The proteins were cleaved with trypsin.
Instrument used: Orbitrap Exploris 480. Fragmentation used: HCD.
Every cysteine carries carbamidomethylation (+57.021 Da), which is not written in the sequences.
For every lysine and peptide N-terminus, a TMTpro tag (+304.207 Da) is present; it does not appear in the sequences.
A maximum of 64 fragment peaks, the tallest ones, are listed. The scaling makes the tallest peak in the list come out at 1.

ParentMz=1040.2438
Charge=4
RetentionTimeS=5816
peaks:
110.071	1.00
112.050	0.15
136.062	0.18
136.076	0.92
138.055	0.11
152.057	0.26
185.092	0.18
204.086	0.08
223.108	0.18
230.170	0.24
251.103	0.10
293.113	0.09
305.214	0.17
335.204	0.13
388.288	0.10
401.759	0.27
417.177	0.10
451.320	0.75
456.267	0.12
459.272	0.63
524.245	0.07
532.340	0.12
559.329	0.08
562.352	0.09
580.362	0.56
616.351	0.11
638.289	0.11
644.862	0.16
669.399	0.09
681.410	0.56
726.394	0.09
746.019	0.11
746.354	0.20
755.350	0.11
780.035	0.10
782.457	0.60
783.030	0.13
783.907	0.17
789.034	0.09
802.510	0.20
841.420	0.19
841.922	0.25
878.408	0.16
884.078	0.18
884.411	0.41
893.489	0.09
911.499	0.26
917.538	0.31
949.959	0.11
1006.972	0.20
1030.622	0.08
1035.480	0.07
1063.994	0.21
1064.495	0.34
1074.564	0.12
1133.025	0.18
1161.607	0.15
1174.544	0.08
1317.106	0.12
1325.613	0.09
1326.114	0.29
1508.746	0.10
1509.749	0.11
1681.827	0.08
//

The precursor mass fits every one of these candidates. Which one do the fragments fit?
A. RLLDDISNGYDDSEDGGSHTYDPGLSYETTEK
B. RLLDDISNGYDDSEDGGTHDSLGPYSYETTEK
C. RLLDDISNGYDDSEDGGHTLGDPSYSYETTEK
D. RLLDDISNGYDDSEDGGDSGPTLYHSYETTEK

C
Compare the matched b and y ions: 22 for A, 23 for B, 26 for C and 22 for D.

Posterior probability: 99%
What each peak is: H immonium 110.071, Y immonium 136.076, y1 451.320, b5++ 459.272, y4 782.457, y2 580.362, y3 681.410, b22+++ M+1 884.411, b17++ M+1 1064.495, b5 917.538, b4++ 401.759, y5 911.499, b12++ M+1 841.922, b17++ 1063.994, b15++ 1006.972, b4 802.510, b12++ 841.420, b22+++ 884.078, int PS 185.092, int SY-CO 223.108, tag ion 305.214, b11++ 783.907, b9++ 644.862, y6 1074.564, b22-NH3++ 1317.106, y10 M+1 1509.749, b18+++ 755.350, b8++ 616.351, int SY 251.103, y10 1508.746, int YE 293.113, b19+++ 789.034, b22++ 1325.613, y2-H2O 562.352, y5-H2O 893.489, b10++ 726.394, b12 1681.827, b7++ 559.329, b6 1030.622, b16++ 1035.480